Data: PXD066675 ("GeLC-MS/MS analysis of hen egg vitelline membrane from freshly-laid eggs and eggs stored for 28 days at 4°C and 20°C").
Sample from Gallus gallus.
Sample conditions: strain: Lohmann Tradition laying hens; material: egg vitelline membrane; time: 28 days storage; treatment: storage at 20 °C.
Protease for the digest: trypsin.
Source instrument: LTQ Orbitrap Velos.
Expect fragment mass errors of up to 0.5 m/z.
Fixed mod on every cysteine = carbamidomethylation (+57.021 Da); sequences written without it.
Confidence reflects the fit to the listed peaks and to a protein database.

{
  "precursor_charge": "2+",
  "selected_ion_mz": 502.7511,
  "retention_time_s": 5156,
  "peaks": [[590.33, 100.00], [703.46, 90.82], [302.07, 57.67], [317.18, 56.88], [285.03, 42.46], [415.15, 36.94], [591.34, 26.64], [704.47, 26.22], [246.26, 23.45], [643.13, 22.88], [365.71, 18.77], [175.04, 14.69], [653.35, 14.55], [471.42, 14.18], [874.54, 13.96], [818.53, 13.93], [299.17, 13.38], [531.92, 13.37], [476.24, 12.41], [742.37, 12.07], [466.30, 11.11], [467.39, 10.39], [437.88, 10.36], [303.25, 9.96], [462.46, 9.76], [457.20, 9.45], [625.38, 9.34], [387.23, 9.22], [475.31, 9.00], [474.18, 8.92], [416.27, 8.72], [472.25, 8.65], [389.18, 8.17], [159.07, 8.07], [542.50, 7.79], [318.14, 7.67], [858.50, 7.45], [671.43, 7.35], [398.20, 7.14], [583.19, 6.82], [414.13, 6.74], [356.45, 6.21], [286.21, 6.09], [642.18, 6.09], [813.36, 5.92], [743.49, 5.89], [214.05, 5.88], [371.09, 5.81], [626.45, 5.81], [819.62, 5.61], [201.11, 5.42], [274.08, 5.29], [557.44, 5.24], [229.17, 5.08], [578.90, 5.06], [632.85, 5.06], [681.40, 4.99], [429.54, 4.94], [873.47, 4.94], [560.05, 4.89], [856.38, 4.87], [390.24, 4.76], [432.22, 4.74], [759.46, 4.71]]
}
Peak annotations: 175.04 y1; 246.26 y2; 317.18 y3; 590.33 y5; 703.46 y6; 818.53 y7; 302.07 b2; 415.15 b3; 759.46 b6; 229.17 y2-NH3; 299.17 y3-H2O; 274.08 a2; 387.23 a3; 416.27 b3 M+1; 591.34 y5 M+1; 704.47 y6 M+1; 819.62 y7 M+1
Best match: WDISWAAR [near certain]
Mods: none | Molecular formula: C47H65N13O12 | Calculated monoisotopic mass: 1003.4876 Da | Precursor mass error: +0.1 ppm | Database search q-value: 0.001 | Protein: Zona pellucida sperm-binding protein 3 (ZP3, P79762) | Order taken from the database: S4-W5